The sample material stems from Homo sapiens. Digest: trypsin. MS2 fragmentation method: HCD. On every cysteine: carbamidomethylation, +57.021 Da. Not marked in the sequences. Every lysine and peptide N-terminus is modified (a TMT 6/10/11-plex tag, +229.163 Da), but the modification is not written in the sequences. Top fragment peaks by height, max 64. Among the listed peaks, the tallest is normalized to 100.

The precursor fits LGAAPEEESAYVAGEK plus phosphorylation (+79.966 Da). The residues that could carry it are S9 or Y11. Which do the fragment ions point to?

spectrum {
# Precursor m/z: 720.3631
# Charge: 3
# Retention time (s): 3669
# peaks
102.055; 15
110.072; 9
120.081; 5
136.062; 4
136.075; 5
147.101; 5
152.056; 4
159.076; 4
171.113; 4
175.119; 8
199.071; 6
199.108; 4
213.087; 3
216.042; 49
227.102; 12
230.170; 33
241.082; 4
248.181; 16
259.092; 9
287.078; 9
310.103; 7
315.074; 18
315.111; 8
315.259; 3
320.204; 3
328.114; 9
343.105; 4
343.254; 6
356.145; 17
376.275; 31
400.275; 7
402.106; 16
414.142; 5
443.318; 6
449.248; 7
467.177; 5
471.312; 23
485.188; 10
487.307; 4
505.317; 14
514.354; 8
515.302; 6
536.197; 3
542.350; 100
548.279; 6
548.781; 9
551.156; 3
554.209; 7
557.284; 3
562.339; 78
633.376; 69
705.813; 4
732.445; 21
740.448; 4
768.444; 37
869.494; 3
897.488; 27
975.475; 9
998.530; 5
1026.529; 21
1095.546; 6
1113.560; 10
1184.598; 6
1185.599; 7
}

The modified residue is Y11: LGAAPEEESAY[+79.9663]VAGEK. Y11 fits y6 at 975.475, b9 at 1113.560 and b10 at 1184.598; the alternative, S9, fails to.

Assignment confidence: 0.99
Peak annotations:
- imm E, 102.055
- imm Y, 136.075
- internal SA, 159.076
- internal VA, 171.113
- internal PE-CO, 199.108
- imm Y(ph), 216.042
- internal PE, 227.102
- cleaved tag, 230.170
- internal EE-H2O, 241.082
- internal EE, 259.092
- internal AY[+79.9663]-CO, 287.078
- internal AY[+79.9663], 315.074
- internal Y[+79.9663]V-CO, 315.111
- a1, 315.259
- internal Y[+79.9663]V, 343.105
- b1, 343.254
- internal PEE, 356.145
- y1, 376.275
- b2, 400.275
- internal SAY[+79.9663], 402.106
- internal AY[+79.9663]V, 414.142
- a3, 443.318
- b3, 471.312
- internal PEEE, 485.188
- y2-H2O, 487.307
- y2, 505.317
- a4, 514.354
- b4, 542.350
- y3, 562.339
- y4, 633.376
- y5, 732.445
- a6, 740.448
- b6, 768.444
- a7, 869.494
- b7, 897.488
- y6, 975.475
- a8, 998.530
- b8, 1026.529
- b9-H2O, 1095.546
- b9, 1113.560
- b10, 1184.598
- b10 isotope, 1185.599